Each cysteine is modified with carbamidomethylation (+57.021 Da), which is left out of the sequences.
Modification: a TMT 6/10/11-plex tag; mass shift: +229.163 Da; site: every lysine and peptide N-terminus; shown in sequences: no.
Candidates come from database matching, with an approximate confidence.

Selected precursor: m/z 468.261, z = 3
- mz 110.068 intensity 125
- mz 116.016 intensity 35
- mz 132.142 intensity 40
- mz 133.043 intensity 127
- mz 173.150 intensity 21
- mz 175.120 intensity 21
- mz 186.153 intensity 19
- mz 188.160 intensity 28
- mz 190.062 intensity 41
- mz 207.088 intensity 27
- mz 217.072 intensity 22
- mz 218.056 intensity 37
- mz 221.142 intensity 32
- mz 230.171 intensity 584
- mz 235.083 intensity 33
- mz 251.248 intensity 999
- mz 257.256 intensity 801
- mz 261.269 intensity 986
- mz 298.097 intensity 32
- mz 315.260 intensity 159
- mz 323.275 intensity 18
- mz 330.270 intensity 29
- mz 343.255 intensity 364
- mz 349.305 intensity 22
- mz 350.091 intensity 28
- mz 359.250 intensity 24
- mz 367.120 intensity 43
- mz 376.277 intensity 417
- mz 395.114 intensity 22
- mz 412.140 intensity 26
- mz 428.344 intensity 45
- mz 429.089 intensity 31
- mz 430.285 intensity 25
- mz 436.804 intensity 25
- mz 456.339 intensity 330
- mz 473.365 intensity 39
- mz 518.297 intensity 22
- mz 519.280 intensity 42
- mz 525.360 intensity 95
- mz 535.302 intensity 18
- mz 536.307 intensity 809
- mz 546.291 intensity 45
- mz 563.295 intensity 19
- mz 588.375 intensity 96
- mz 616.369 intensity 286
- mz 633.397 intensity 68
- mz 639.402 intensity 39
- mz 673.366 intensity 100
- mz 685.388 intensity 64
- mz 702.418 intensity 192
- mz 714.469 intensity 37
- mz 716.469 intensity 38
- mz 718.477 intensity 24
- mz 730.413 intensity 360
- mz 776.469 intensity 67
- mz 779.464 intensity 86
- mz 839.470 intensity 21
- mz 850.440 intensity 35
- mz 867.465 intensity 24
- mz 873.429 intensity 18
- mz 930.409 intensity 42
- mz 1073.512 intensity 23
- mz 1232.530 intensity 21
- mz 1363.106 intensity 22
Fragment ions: 376.28 is y1 +K, 536.31 is y2 +C, 673.37 is y3 +H, 343.26 is b1 +L, 456.34 is b2 +L, 616.37 is b3 +C, 730.41 is b4 +N, 867.47 is b5 +H, 359.25 is y1-NH3, 518.30 is y2-H2O, 519.28 is y2-NH3, 930.41 is y5-NH3, 850.44 is b5-NH3, 315.26 is a1, 428.34 is a2, 588.38 is a3, 702.42 is a4, 412.14 is int CNH, 133.04 is imm. C(cam), 230.17 is tag ion
Match: LLCNHCK
Match probability: 99%
PTMs: only the fixed ones | Intensity explained: 49% | Cleavages seen: 6 of 6 | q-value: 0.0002 | Precursor neutral mass: 1401.761 Da

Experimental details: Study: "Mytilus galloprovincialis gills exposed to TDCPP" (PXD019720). Biological source: Mytilus galloprovincialis. The sample: run type: fraction series; material: gills; mixed conditions: control, solvent control (acetone) and TDCPP 10 µg/L at 7 and 28 days; extract: high pH reversed-phase peptide fraction; fraction: fraction 7. The proteins had been digested by trypsin. Measurements were performed with LTQ Orbitrap Elite as the instrument.